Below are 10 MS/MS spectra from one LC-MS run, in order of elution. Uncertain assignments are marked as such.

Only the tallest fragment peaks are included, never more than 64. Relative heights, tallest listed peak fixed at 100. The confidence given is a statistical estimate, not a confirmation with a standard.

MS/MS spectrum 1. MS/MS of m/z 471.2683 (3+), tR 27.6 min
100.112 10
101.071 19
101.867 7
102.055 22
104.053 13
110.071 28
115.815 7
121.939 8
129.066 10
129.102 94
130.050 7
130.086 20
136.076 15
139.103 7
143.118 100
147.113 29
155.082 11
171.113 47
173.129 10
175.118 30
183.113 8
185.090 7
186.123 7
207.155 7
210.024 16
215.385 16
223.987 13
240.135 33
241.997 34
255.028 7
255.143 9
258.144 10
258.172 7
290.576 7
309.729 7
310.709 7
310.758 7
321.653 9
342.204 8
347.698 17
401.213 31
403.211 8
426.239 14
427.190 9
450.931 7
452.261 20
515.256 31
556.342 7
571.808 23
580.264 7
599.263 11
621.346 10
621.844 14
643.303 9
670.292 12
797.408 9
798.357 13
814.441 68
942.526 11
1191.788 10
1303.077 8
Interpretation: unassigned
Observed mass: 1410.783 Da

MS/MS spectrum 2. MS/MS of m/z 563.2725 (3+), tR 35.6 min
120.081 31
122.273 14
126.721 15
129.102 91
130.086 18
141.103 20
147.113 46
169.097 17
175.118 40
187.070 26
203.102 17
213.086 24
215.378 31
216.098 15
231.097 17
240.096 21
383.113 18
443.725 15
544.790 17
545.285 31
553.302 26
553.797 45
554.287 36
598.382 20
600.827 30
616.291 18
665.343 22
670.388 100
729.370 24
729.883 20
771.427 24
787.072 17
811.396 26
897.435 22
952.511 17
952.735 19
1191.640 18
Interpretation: no peptide assigned
Observed mass: 1686.796 Da

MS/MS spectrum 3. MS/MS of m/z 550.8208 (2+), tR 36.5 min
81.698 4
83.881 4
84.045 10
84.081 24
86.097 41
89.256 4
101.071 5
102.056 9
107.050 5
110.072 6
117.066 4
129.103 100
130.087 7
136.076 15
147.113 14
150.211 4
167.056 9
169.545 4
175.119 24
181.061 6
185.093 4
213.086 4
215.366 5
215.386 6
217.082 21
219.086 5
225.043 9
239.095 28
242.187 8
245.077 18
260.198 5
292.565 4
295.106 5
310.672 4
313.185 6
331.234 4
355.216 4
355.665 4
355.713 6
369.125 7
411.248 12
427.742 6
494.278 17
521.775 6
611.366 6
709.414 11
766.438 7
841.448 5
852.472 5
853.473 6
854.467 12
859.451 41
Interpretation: no reliable match
Observed mass: 1099.627 Da

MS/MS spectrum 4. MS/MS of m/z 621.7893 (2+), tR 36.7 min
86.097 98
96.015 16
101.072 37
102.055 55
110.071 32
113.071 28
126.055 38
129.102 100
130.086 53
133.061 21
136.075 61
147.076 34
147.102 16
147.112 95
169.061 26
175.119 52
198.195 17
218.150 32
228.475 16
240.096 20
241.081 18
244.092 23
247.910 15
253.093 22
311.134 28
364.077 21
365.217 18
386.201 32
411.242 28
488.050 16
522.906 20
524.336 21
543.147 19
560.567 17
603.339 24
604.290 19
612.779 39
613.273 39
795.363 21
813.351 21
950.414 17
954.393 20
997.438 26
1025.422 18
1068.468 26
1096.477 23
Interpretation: no peptide assigned
Observed mass: 1241.564 Da

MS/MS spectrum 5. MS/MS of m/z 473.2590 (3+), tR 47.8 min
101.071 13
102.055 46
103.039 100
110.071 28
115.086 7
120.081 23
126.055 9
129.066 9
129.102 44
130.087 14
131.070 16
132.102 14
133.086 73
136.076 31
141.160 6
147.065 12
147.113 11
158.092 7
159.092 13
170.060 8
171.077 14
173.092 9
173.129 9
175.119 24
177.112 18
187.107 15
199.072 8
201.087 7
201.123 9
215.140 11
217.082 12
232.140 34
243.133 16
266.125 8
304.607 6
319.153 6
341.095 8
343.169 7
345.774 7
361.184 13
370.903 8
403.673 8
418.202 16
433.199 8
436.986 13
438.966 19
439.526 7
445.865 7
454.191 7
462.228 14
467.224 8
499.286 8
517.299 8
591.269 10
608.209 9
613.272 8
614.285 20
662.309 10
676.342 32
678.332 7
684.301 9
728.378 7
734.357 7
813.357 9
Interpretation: unassigned
Observed mass: 1416.755 Da

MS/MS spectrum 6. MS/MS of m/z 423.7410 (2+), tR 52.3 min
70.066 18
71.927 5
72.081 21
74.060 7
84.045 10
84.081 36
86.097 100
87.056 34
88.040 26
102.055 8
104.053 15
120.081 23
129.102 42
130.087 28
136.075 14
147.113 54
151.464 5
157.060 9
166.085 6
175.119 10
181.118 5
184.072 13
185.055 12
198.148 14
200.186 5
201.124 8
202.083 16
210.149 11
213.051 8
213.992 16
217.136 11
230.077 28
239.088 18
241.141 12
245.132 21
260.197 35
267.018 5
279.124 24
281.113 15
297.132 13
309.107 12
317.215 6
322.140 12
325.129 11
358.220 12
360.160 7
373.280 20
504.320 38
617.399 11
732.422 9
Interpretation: unassigned
Observed mass: 845.467 Da

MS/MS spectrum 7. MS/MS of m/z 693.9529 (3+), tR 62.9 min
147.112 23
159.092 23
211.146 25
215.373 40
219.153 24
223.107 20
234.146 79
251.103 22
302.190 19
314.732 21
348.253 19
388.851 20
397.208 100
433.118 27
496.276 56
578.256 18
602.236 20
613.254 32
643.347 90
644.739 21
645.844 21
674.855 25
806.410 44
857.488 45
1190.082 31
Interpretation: unidentified
Observed mass: 2078.837 Da

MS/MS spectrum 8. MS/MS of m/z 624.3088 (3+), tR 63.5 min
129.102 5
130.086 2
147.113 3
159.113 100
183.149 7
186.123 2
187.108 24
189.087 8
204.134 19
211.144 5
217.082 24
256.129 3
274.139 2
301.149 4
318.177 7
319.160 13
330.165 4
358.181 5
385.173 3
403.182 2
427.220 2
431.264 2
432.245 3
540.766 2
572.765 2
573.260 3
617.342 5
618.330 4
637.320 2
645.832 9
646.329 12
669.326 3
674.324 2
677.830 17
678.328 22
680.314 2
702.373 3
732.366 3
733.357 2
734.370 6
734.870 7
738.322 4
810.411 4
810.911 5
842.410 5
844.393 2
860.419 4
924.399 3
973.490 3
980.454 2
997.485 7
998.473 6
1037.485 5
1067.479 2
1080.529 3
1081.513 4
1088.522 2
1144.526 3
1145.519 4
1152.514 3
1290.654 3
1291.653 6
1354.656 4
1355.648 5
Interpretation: not identified
Observed mass: 1869.905 Da
Part of the spectrum fits: SVSELPIM[Oxidation]HQDWLNGK, 3+, precursor 623.98. Ions: y1 147.113, b2 187.108, y2 204.134, b3 274.139, y3 318.177, b4 403.182, y4 431.264, y5 617.342, y6 732.366, y8 997.485, y9 1144.526, y11 1354.656

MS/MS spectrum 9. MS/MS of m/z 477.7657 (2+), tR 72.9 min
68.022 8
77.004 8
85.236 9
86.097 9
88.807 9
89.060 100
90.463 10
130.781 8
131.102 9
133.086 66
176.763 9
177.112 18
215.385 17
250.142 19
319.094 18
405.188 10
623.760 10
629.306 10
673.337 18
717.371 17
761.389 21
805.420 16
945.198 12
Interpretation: no reliable match
Observed mass: 953.517 Da

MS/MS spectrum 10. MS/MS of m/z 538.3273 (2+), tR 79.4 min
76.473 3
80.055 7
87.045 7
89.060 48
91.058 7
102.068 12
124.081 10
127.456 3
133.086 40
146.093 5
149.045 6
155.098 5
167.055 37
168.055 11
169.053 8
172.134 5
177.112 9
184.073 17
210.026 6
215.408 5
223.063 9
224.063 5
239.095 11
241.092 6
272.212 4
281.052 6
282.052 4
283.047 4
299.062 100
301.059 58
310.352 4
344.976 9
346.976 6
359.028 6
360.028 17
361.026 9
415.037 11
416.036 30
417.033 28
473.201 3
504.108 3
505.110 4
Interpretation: none found
Observed mass: 1074.640 Da

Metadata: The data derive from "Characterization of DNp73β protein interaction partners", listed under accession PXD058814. Sample organism: Homo sapiens. Sample conditions: strain: Saos-2; material: cells; genotype: adenoviral overexpression of DNp73beta; extract: co-immunoprecipitate. Protease for the digest: trypsin. The spectra come from Q Exactive HF, and fragmentation was by HCD.